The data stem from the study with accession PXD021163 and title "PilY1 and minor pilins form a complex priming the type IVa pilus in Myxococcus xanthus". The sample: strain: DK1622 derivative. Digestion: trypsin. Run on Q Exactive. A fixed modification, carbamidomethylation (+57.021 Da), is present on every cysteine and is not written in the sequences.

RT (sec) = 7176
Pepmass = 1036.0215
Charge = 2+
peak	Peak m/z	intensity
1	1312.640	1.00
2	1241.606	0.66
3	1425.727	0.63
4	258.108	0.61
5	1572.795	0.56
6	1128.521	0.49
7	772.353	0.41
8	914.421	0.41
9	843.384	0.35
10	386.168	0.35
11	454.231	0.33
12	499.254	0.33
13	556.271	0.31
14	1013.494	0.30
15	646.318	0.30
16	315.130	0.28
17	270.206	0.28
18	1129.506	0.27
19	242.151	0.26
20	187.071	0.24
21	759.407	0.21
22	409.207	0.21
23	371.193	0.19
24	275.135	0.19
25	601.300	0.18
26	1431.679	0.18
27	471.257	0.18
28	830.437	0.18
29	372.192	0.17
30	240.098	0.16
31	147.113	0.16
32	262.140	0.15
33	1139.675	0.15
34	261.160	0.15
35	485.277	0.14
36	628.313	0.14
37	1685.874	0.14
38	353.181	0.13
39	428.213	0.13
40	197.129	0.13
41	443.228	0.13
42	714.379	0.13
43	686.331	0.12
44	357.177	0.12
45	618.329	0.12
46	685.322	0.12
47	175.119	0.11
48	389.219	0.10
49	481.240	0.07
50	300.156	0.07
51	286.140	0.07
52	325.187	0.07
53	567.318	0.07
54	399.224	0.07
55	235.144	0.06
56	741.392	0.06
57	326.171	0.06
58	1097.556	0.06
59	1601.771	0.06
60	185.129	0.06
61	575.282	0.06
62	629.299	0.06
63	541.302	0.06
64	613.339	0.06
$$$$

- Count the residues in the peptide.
  It has 19 residues.

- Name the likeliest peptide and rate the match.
  AGEQLFLALDVAASEFFDK
Match confidence: 0.99
Competing matches: n/a

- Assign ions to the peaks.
  y1 (147.113); int. LA (185.129); int. GE (187.071); b3-H2O (240.098); int. QL (242.151); b3 (258.108); int. LF (261.160); y2 (262.140); int. DVA (286.140); int. ALD (300.156); int. GEQ (315.130); int. EQL-H2O (353.181); int. DVAA (357.177); int. EQL (371.193); b4 (386.168); int. QLF (389.219); int. ALDV (399.224); y3 (409.207); int. GEQL (428.213); a5 (471.257); b5-H2O (481.240); b5 (499.254); y4 (556.271); a6 (618.329); b6-H2O (628.313); b6-NH3 (629.299); b6 (646.318); y5 (685.322); b7-H2O (741.392); b7 (759.407); y6 (772.353); b8 (830.437); y7 (843.384); y8 (914.421); y9 (1013.494); y10 (1128.521); y11 (1241.606); y12 (1312.640); y13 (1425.727); y14 (1572.795); y15 (1685.874)

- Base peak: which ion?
  mz=1312.640; ion=y12; description=the last 12 residues (ALDVAASEFFDK), charge 1+